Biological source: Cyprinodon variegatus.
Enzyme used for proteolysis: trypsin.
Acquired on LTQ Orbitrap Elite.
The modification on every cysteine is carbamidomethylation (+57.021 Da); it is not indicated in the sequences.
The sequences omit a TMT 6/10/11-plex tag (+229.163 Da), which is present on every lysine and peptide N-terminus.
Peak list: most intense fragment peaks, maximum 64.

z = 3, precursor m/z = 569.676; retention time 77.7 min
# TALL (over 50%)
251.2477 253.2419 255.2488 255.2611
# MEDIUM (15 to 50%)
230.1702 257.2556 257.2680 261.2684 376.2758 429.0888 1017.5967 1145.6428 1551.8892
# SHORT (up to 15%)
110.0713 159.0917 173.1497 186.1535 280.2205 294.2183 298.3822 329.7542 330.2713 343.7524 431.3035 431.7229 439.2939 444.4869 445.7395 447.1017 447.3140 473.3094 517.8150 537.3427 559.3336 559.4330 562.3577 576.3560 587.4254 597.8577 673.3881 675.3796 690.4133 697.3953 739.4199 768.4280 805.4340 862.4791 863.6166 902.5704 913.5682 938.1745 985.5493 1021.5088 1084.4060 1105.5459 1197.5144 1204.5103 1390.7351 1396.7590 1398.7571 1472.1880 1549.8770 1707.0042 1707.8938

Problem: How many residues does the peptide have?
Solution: 8 amino acid residues.

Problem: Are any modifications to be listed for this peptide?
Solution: None to report.

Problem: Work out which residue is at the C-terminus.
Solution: Residue: lysine (K).

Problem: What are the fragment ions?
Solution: y1 +K (376.2758); y2 +W (562.3577); y3 +Q (690.4133); y4 +D (805.4340); y6 +TD (1021.5088); b1 +K (587.4254); b1++ (294.2183); b2++ +V (343.7524); b4 +TD (902.5704); b5 +D (1017.5967); b6 +Q (1145.6428); y3-NH3 (673.3881); a1 (559.4330); prec (1707.0042); W immonium (159.0917); whole tag (230.1702)

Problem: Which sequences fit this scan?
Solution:
- KVTDDQWK | 99%

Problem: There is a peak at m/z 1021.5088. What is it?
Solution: Ion y6 is the peak at m/z 1021.5088: the last 6 residues (TDDQWK), charge 1+.